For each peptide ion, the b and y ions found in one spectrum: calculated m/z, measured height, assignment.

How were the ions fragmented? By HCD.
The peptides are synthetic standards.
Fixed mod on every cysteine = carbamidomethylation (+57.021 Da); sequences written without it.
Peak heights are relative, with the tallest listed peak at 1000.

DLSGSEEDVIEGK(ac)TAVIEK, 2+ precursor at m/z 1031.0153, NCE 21
- {147.11, 70} <y1>
- {276.16, 340} <y2>
- {389.24, 610} <y3>
- {460.20, 70} <b5>
- {488.31, 240} <y4>
- {559.34, 170} <y5>
- {589.25, 50} <b6>
- {660.39, 310} <y6>
- {718.29, 80} <b7>
- {830.50, 60} <y7>
- {833.32, 180} <b8>
- {873.44, 120} <y16^2>
- {887.52, 670} <y8>
- {916.96, 290} <y17^2>
- {932.38, 470} <b9>
- {1016.56, 1000} <y9>
- {1045.47, 320} <b10>
- {1129.65, 780} <y10>
- {1174.51, 200} <b11>
- {1228.71, 190} <y11>
- {1343.74, 290} <y12>
- {1401.64, 140} <b13>
- {1472.78, 260} <y13>
- {1601.83, 70} <y14>
- {1672.79, 170} <b16>

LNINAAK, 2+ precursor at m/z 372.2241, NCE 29
- {147.11, 240} <y1>
- {218.15, 270} <y2>
- {228.13, 640} <b2>
- {289.19, 320} <y3>
- {403.23, 560} <y4>
- {516.31, 710} <y5>
- {526.30, 120} <b5>
- {630.36, 1000} <y6>

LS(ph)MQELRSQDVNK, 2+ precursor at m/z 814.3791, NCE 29
- {147.11, 390} <y1>
- {261.16, 1000} <y2>
- {360.22, 660} <y3>
- {475.25, 170} <y4>
- {480.27, 40} <y8^2>
- {603.31, 40} <y5>
- {608.82, 100} <y10^2>
- {674.34, 240} <y11^2>
- {690.34, 140} <y6>
- {846.44, 150} <y7>
- {959.53, 260} <y8>
- {1088.57, 200} <y9>
- {1153.51, 30} <b9>
- {1216.63, 100} <y10>

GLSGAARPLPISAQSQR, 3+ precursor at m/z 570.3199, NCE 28
- {171.11, 110} <b2>
- {175.12, 20} <y1>
- {258.14, 30} <b3>
- {338.67, 10} <y6^2>
- {355.70, 10} <b8^2>
- {390.21, 40} <y3>
- {412.24, 20} <b9^2>
- {443.74, 60} <y8^2>
- {460.77, 60} <b10^2>
- {518.27, 80} <y4>
- {560.83, 10} <b12^2>
- {589.31, 90} <y5>
- {613.34, 20} <b7>
- {626.86, 20} <y11^2>
- {662.38, 110} <y12^2>
- {676.34, 230} <y6>
- {697.90, 70} <y13^2>
- {726.41, 280} <y14^2>
- {769.92, 1000} <y15^2>
- {789.42, 50} <y7>
- {823.48, 80} <b9>
- {886.47, 50} <y8>
- {1096.61, 10} <y10>

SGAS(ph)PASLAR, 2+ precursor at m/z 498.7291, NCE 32
- {145.06, 290} <b2>
- {175.12, 130} <y1>
- {216.10, 60} <b3>
- {246.16, 80} <y2>
- {307.68, 180} <y6^2>
- {359.24, 80} <y3>
- {383.10, 30} <b4>
- {446.27, 460} <y4>
- {517.31, 430} <y5>
- {614.36, 1000} <y6>
- {781.36, 60} <y7>
- {852.40, 20} <y8>

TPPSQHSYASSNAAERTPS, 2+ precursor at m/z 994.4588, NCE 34
- {199.11, 200} <b2>
- {203.10, 50} <y2>
- {296.16, 40} <b3>
- {304.15, 20} <y3>
- {383.19, 30} <b4>
- {460.25, 90} <y4>
- {511.25, 70} <b5>
- {589.29, 40} <y5>
- {648.31, 80} <b6>
- {660.33, 50} <y6>
- {700.32, 20} <b14^2>
- {731.37, 40} <y7>
- {735.34, 50} <b7>
- {739.34, 100} <y14^2>
- {842.89, 80} <b16^2>
- {845.41, 50} <y8>
- {846.88, 30} <y16^2>
- {893.41, 50} <b17^2>
- {895.41, 330} <y17^2>
- {898.41, 40} <b8>
- {932.44, 90} <y9>
- {941.94, 10} <b18^2>
- {943.93, 1000} <y18^2>
- {969.44, 30} <b9>
- {1019.48, 180} <y10>
- {1056.47, 10} <b10>
- {1090.51, 200} <y11>
- {1253.58, 200} <y12>
- {1328.59, 20} <b13>
- {1340.61, 350} <y13>
- {1477.67, 230} <y14>
- {1528.67, 20} <b15>
- {1605.73, 30} <y15>
- {1692.76, 80} <y16>
- {1789.81, 190} <y17>

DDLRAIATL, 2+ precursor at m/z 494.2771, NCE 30
- {132.10, 550} <y1>
- {231.06, 50} <b2>
- {233.15, 570} <y2>
- {286.15, 20} <b5^2>
- {304.19, 40} <y3>
- {342.69, 30} <b6^2>
- {378.21, 40} <b7^2>
- {428.73, 40} <b8^2>
- {500.25, 70} <b4>
- {571.28, 140} <b5>
- {644.41, 40} <y6>
- {684.37, 570} <b6>
- {755.40, 1000} <b7>
- {757.49, 70} <y7>
- {856.45, 510} <b8>

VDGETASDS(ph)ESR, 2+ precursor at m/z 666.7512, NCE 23
- {175.12, 80} <y1>
- {215.10, 350} <b2>
- {272.12, 120} <b3>
- {401.17, 540} <b4>
- {502.21, 280} <b5>
- {558.19, 230} <y4>
- {559.70, 340} <y10^2>
- {573.25, 330} <b6>
- {617.22, 270} <y11^2>
- {673.22, 250} <y5>
- {760.25, 910} <y6>
- {775.31, 140} <b8>
- {831.29, 640} <y7>
- {932.34, 1000} <y8>
- {1118.40, 420} <y10>
- {1233.43, 130} <y11>

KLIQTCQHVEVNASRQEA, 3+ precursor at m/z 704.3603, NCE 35
- {242.19, 225} <b2>
- {347.16, 25} <y3>
- {355.27, 200} <b3>
- {483.33, 50} <b4>
- {503.26, 75} <y4>
- {505.27, 550} <b8^2>
- {554.80, 100} <b9^2>
- {584.38, 25} <b5>
- {590.29, 225} <y5>
- {619.32, 250} <b10^2>
- {620.31, 250} <y11^2>
- {661.33, 250} <y6>
- {668.86, 50} <b11^2>
- {744.41, 75} <b6>
- {764.35, 100} <y13^2>
- {775.37, 625} <y7>
- {814.88, 250} <y14^2>
- {872.47, 250} <b7>
- {874.44, 550} <y8>
- {878.91, 150} <y15^2>
- {935.45, 275} <y16^2>
- {991.99, 125} <y17^2>
- {1003.48, 1000} <y9>
- {1009.52, 75} <b8>
- {1102.55, 450} <y10>
- {1239.61, 200} <y11>
- {1367.67, 25} <y12>

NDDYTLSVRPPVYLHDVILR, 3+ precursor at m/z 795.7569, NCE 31
- {175.12, 150} <y1>
- {230.08, 620} <b2>
- {345.10, 570} <b3>
- {376.72, 140} <y6^2>
- {401.29, 10} <y3>
- {433.27, 50} <y7^2>
- {500.36, 230} <y4>
- {508.17, 80} <b4>
- {514.80, 20} <y8^2>
- {609.22, 80} <b5>
- {615.38, 170} <y5>
- {661.39, 150} <y11^2>
- {739.44, 230} <y12^2>
- {752.44, 200} <y6>
- {788.97, 190} <y13^2>
- {832.49, 780} <y14^2>
- {865.53, 50} <y7>
- {889.03, 700} <y15^2>
- {939.55, 1000} <y16^2>
- {1021.08, 430} <y17^2>
- {1028.59, 60} <y8>
- {1064.50, 40} <b9>
- {1078.60, 370} <y18^2>
- {1136.11, 80} <y19^2>
- {1321.76, 100} <y11>

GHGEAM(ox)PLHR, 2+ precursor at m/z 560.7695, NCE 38
- {175.12, 240} <y1>
- {195.09, 1000} <b2>
- {252.11, 130} <b3>
- {312.18, 60} <y2>
- {381.15, 50} <b4>
- {452.19, 40} <b5>
- {522.31, 240} <y4>
- {532.26, 50} <y9^2>
- {740.39, 40} <y6>
- {869.43, 50} <y7>
- {926.45, 220} <y8>

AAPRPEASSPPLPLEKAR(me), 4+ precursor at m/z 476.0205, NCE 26
- {143.08, 220} <b2>
- {345.55, 280} <y9^3>
- {364.23, 390} <y6^2>
- {374.56, 20} <y10^3>
- {388.27, 20} <y3>
- {420.77, 10} <y7^2>
- {469.30, 180} <y8^2>
- {517.31, 50} <y4>
- {517.82, 790} <y9^2>
- {561.34, 70} <y10^2>
- {587.00, 1000} <y16^3>
- {604.85, 30} <y11^2>
- {610.68, 30} <y17^3>
- {622.33, 30} <b6>
- {630.39, 40} <y5>
- {640.37, 10} <y12^2>
- {693.37, 30} <b7>
- {727.45, 460} <y6>
- {753.42, 20} <y14^2>
- {780.40, 30} <b8>
- {840.53, 40} <y7>
- {867.43, 50} <b9>
- {937.58, 100} <y8>

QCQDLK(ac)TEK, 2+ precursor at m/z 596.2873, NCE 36
- {147.11, 700} <y1>
- {276.16, 300} <y2>
- {289.10, 340} <b2>
- {377.20, 1000} <y3>
- {547.31, 780} <y4>
- {660.39, 500} <y5>
- {775.42, 670} <y6>
- {903.48, 280} <y7>
- {1063.51, 70} <y8>